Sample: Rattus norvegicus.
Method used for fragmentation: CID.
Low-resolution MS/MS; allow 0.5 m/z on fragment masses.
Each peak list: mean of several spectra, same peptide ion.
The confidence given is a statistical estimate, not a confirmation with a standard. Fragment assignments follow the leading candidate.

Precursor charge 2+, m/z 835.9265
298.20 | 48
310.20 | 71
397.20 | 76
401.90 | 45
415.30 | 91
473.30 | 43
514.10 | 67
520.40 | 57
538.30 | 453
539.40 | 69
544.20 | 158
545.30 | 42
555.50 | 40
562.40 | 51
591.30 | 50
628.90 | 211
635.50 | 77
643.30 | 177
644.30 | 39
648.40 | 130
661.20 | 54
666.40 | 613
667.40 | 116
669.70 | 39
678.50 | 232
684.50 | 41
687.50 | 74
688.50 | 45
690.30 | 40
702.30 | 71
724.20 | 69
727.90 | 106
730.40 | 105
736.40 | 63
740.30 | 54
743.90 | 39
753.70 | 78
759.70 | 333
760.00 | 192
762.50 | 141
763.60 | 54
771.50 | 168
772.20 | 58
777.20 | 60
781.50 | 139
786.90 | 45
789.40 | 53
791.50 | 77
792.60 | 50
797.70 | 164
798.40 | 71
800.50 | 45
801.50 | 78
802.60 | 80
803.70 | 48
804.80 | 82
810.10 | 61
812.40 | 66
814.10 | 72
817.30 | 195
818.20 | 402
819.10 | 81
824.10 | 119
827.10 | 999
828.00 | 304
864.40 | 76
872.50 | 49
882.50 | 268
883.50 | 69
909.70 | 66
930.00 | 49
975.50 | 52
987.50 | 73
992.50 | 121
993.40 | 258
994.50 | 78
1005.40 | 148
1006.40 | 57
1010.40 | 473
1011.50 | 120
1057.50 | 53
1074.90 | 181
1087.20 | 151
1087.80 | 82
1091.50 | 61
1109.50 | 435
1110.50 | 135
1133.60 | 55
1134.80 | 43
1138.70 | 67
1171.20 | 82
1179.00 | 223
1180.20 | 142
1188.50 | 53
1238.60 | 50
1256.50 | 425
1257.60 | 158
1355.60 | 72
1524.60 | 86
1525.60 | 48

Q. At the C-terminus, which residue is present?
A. K (lysine).

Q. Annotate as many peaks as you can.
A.
310.20: y2
538.30: y4
666.40: y5
781.50: y6
882.50: y7
1010.40: y8
1109.50: y9
1256.50: y10
628.90: y10^2
1355.60: y11
678.50: y11^2
727.90: y12^2
415.30: b4
562.40: b5
661.20: b6
789.40: b7
1005.40: b9
1133.60: b10
1524.60: b13
648.40: y5-H2O
864.40: y7-H2O
992.50: y8-H2O
993.40: y8-NH3
1091.50: y9-H2O
1238.60: y10-H2O
298.20: b3-H2O
397.20: b4-H2O
544.20: b5-H2O
643.30: b6-H2O
872.50: b8-H2O
987.50: b9-H2O
771.50: y13^2 or b7-H2O
827.10: prec-H2O^2
539.40: y4 M+1
545.30: b5-H2O M+1
644.30: b6-H2O M+1
667.40: y5 M+1
883.50: y7 M+1
994.50: y8-NH3 M+1
1006.40: b9 M+1
1011.50: y8 M+1
1110.50: y9 M+1
1257.60: y10 M+1
1525.60: b13 M+1

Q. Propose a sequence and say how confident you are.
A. ESVVFVQTDKPMYK (0.99)

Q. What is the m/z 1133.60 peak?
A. m/z 1133.60 is assigned as b10, that is, the first 10 residues (ESVVFVQTDK), charge 1+.

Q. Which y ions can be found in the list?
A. y2, y4, y5, y6, y7, y8, y9, y10, y11 and y12.

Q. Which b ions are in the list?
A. b4, b5, b6, b7, b9, b10 and b13.

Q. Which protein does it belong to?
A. Alpha-1-inhibitor 3 (A1i3, P14046), residues 126 to 139 (not unique: other genes encoding it, 1).